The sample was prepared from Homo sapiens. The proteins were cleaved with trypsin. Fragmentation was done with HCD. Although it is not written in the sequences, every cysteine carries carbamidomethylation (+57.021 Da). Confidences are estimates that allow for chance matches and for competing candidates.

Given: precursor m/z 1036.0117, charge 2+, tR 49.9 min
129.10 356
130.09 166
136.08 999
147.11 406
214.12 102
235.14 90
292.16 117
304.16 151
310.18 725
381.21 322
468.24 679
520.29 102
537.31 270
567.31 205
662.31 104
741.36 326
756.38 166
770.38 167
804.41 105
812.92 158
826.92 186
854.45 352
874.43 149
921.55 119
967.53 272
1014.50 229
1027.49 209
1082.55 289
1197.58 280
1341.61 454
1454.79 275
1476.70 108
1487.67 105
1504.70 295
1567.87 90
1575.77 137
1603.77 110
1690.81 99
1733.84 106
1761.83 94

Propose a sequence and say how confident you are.
(carb)-GIAGRQDILDDSGYVSAYK 99%

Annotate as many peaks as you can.
y1-H2O (129.10) | y1-NH3 (130.09) | immonium Y (136.08) | y1 (147.11) | b2 (214.12) | y2-H2O (292.16) | y2 (310.18) | y3 (381.21) | y4 (468.24) | y5 (567.31) | b13-H2O²⁺ (662.31) | b7 (741.36) | b8 (854.45) | y8 (874.43) | b9 (967.53) | p-NH3²⁺ (1027.49) | b10 (1082.55) | b11 (1197.58) | a14 (1476.70) | b14-NH3 (1487.67) | b14 (1504.70) | a15 (1575.77) | b15 (1603.77) | a17 (1733.84) | b17 (1761.83)

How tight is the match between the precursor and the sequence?
With a calculated m/z of 1036.0082, the error comes to +3.4 ppm.